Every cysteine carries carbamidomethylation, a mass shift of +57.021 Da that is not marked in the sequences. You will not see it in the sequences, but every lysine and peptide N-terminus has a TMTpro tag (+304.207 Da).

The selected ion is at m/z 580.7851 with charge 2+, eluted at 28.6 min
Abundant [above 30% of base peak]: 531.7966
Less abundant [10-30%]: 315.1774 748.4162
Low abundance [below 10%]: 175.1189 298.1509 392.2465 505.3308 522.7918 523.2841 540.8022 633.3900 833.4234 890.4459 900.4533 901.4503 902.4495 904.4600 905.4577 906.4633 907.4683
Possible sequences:
* SLQDGT[+79.9663]R	0.40
* SLQDAS[+79.9663]R	0.35
Ions assigned for the leading candidate: y1 at 175.12, b1 at 392.25, b2 at 505.33, b3 at 633.39, b4 at 748.42, y3-H3PO4 at 315.18, parent-H3PO4 2+ at 531.80

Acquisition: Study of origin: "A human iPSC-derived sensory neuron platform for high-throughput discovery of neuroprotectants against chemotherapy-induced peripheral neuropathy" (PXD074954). Organism(s): Homo sapiens. Sample conditions: run type: fraction series; extract: Fe-NTA phosphopeptide enrichment; fraction: 9. The digestion used trypsin. The mass spectrometer used was Orbitrap Ascend, with HCD as the fragmentation method.